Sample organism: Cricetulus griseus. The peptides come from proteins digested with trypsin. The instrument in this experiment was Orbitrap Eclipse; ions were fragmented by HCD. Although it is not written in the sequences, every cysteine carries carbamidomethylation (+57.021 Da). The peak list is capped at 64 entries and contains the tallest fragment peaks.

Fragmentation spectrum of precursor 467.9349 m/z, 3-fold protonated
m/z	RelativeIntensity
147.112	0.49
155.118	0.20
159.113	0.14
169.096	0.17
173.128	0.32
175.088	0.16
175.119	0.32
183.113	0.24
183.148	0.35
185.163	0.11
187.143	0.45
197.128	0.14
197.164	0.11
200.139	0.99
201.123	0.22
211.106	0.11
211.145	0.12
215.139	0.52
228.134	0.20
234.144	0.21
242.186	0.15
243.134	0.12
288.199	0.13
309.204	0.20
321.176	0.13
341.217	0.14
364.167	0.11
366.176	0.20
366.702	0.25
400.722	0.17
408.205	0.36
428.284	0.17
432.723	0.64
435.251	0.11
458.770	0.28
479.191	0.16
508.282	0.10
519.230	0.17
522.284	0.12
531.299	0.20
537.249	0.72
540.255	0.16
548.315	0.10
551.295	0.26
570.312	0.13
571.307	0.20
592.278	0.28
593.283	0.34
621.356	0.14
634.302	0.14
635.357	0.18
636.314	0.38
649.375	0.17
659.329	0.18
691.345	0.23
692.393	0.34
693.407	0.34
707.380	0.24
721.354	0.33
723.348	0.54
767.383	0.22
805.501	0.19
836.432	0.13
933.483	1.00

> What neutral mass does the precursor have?
Using (m/z − 1.00728) × 3, the mass is 1400.783 Da.

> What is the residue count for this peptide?
Residues: 13.

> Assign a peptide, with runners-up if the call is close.
NLLKPISVESSSK (0.99)

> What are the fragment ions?
147.112 -> y1, 234.144 -> y2, 321.176 -> y3, 408.205 -> y4, 537.249 -> y5, 636.314 -> y6, 723.348 -> y7, 836.432 -> y8, 933.483 -> y9, 531.299 -> y10^2+, 228.134 -> b2, 341.217 -> b3, 522.284 -> y10-18^2+, 211.106 -> b2-17, 200.139 -> a2

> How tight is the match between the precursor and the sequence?
Computed m/z 467.9364, giving -3.3 ppm error.

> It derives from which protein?
Calcyclin-binding protein (Cacybp, A0A8C2MRA1), residues 132 to 144.

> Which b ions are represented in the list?
b2 and b3.